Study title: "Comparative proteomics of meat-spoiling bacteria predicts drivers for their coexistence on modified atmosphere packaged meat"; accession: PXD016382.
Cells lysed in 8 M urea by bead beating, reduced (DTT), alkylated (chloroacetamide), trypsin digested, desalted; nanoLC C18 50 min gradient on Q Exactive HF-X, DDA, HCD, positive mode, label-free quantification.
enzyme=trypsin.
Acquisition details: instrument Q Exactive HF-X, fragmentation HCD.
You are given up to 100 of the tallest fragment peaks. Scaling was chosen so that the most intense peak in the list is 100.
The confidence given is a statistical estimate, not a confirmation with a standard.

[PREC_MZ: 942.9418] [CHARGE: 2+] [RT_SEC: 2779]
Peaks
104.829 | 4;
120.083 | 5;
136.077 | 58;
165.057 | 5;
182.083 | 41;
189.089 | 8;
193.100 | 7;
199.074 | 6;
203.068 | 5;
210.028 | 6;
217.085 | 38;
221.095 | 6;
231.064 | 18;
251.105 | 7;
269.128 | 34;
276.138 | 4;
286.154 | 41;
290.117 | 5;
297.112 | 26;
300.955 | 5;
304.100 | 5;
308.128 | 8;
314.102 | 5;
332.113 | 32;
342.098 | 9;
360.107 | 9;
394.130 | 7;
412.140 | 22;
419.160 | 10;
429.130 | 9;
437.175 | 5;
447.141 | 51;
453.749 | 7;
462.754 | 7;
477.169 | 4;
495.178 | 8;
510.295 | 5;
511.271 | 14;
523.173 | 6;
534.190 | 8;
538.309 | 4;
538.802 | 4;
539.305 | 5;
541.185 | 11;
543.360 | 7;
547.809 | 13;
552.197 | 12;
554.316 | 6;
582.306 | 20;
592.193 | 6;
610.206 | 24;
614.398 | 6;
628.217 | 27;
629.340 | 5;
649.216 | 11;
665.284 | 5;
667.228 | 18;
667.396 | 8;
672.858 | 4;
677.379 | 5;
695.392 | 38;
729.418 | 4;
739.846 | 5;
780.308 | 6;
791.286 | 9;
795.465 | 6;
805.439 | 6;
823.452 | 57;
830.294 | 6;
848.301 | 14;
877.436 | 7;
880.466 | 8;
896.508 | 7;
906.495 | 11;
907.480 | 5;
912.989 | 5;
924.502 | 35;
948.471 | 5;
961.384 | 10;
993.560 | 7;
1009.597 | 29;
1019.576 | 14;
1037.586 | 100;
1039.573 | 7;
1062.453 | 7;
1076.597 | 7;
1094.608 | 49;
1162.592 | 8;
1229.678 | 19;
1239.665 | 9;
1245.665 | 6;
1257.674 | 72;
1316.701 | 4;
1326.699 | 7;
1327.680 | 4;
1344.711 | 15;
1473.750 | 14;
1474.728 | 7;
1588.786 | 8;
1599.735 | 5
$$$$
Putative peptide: ERPQALQTLGYSEDDY [highly likely, 90%]
PTMs: none; Calculated mass: 1883.8537 Da; Bond coverage: 13 of 15; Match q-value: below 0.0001; Measured neutral mass: 1883.869 Da
Marked peaks:
- immonium Y, 136.077
- y1, 182.083
- SE-CO internal, 189.089
- GY-CO internal, 193.100
- SE-H2O internal, 199.074
- DD-CO internal, 203.068
- SE internal, 217.085
- GY internal, 221.095
- DD internal, 231.064
- YS internal, 251.105
- b2-NH3, 269.128
- b2, 286.154
- GYS-H2O internal, 290.117
- y2, 297.112
- GYS internal, 308.128
- SED-H2O internal, 314.102
- SED internal, 332.113
- EDD-H2O internal, 342.098
- EDD internal, 360.107
- y3-H2O, 394.130
- y3, 412.140
- GYSE internal, 437.175
- SEDD internal, 447.141
- b8-H2O++, 453.749
- b8++, 462.754
- YSED internal, 495.178
- b9-H2O++, 510.295
- b4, 511.271
- y4-H2O, 523.173
- PQALQ internal, 538.309
- b10-H2O++, 538.802
- b10-H2O++ 13C, 539.305
- y4, 541.185
- b10++, 547.809
- a5, 554.316
- b5, 582.306
- y5-H2O, 610.206
- y5, 628.217
- b11++, 629.340
- a6, 667.396
- b12++, 672.858
- b6-H2O, 677.379
- b6, 695.392
- y6, 791.286
- b7-H2O, 805.439
- b7, 823.452
- y7-H2O, 830.294
- y7, 848.301
- a8, 896.508
- b8-H2O, 906.495
- b8-NH3, 907.480
- b8, 924.502
- y8, 961.384
- a9, 1009.597
- b9-H2O, 1019.576
- b9, 1037.586
- b10-H2O, 1076.597
- b10, 1094.608
- a11, 1229.678
- b11-H2O, 1239.665
- b11, 1257.674
- b12-H2O, 1326.699
- b12-NH3, 1327.680
- b12, 1344.711
- b13, 1473.750
- b14, 1588.786
- y14, 1599.735